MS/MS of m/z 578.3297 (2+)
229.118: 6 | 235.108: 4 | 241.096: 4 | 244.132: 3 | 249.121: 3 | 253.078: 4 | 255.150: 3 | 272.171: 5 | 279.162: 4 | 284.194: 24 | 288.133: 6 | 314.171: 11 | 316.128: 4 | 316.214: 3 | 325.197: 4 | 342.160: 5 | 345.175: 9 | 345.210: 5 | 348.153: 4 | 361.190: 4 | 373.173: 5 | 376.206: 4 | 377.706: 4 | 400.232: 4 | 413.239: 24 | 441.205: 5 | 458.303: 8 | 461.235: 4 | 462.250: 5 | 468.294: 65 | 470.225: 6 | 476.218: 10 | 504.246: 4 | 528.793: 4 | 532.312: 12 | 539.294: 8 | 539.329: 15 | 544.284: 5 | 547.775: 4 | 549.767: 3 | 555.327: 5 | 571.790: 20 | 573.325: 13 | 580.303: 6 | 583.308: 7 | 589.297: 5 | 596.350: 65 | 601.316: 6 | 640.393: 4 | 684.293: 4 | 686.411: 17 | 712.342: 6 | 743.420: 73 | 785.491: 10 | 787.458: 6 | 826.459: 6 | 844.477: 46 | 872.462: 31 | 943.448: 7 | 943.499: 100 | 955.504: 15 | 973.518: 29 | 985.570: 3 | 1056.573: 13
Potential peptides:
1. VLAEFGAPVPR (confidence 0.99)
Modified residues: none
Mass error: +0.0 ppm
Matched intensity: 54%
Bond coverage: 8 of 10
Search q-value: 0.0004
Protein: Succinate--CoA ligase [ADP-forming] subunit beta (sucC, B8GYZ1)
Protein's organism: Caulobacter vibrioides
Order taken from the database: P8-V9, P10-R11
Annotation:
229.118: 6 none | 235.108: 4 none | 241.096: 4 none | 244.132: 3 none | 249.121: 3 none | 253.078: 4 none | 255.150: 3 none | 272.171: 5 y2 | 279.162: 4 none | 284.194: 24 b3 | 288.133: 6 none | 314.171: 11 LAE internal | 316.128: 4 none | 316.214: 3 none | 325.197: 4 none | 342.160: 5 none | 345.175: 9 none | 345.210: 5 none | 348.153: 4 AEF internal | 361.190: 4 none | 373.173: 5 none | 376.206: 4 none | 377.706: 4 none | 400.232: 4 none | 413.239: 24 b4 | 441.205: 5 none | 458.303: 8 none | 461.235: 4 LAEF internal | 462.250: 5 none | 468.294: 65 y4 | 470.225: 6 none | 476.218: 10 none | 504.246: 4 none | 528.793: 4 y10²⁺ | 532.312: 12 none | 539.294: 8 none | 539.329: 15 y5 | 544.284: 5 none | 547.775: 4 none | 549.767: 3 none | 555.327: 5 none | 571.790: 20 none | 573.325: 13 none | 580.303: 6 none | 583.308: 7 none | 589.297: 5 none | 596.350: 65 y6 | 601.316: 6 none | 640.393: 4 none | 684.293: 4 none | 686.411: 17 none | 712.342: 6 none | 743.420: 73 y7 | 785.491: 10 none | 787.458: 6 none | 826.459: 6 none | 844.477: 46 none | 872.462: 31 y8 | 943.448: 7 none | 943.499: 100 y9 | 955.504: 15 none | 973.518: 29 none | 985.570: 3 none | 1056.573: 13 y10

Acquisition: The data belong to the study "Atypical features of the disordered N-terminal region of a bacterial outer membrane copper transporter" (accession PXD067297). In terms of species, the sample is from Caulobacter vibrioides NA1000. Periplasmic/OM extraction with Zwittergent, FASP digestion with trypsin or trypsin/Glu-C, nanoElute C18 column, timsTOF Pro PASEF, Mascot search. The sample: strain: NA1000; medium: PYE. Protease for the digest: trypsin. The instrument in this experiment was timsTOF Pro.